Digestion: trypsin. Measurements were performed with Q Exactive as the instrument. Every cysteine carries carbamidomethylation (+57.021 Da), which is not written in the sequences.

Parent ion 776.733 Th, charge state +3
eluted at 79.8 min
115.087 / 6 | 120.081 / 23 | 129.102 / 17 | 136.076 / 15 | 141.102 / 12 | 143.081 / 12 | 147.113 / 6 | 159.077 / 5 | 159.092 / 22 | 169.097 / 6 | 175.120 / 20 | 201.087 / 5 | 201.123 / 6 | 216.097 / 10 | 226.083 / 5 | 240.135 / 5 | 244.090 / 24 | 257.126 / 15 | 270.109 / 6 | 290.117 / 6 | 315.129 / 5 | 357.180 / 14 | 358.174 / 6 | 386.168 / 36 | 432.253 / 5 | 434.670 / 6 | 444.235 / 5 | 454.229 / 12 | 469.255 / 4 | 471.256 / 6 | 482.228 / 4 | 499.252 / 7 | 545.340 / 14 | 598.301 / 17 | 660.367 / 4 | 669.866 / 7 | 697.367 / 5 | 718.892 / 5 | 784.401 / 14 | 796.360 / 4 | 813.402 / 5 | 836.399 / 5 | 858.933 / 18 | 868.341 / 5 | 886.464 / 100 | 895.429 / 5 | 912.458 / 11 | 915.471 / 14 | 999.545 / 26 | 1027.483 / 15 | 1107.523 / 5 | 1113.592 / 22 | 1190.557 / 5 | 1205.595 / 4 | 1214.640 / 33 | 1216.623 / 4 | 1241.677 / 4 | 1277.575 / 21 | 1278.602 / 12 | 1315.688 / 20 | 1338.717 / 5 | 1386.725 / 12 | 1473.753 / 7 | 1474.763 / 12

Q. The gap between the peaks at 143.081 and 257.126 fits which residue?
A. The residue mass of asparagine (N) is 114.043, which matches the gap of 114.045.

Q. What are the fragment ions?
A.
| m/z | ion |
|---|---|
| 175.12 | y1 +R |
| 432.25 | y3 +KE |
| 545.34 | y4 +L |
| 660.37 | y5 +D |
| 886.46 | y7 +PE |
| 999.55 | y8 +L |
| 1113.59 | y9 +N |
| 1214.64 | y10 +T |
| 1315.69 | y11 +T |
| 1386.73 | y12 +A |
| 1473.75 | y13 +S |
| 858.93 | y15 2+ +GW |
| 915.47 | y16 2+ +L |
| 143.08 | b2 +AA |
| 257.13 | b3 +N |
| 386.17 | b4 +E |
| 499.25 | b5 +I |
| 482.23 | b5-NH3 |
| 115.09 | a2 |
| 358.17 | a4 |
| 471.26 | a5 |
| 159.08 | int. SA |
| 216.10 | int. TN |
| 315.13 | int. ANE |
| 357.18 | int. NEI |
| 454.23 | int. NLPE |
| 159.09 | imm(W) |
| 1474.76 | y13 isotope |

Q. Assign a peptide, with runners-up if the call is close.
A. AANEILGWSATTNLPEDLKER
How sure: high, 99%

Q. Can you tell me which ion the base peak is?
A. m/z 886.464 is assigned as y7, that is, the last 7 residues (PEDLKER), charge 1+.

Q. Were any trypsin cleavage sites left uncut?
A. No cut occurred after K19, so the count is 1.

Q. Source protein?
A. NAD-dependent epimerase/dehydratase domain-containing protein (LOC544217, A0A3Q7I5A7), residues 355 to 375.

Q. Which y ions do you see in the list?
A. y1, y3, y4, y5, y7, y8, y9, y10, y11, y12, y13, y15 and y16.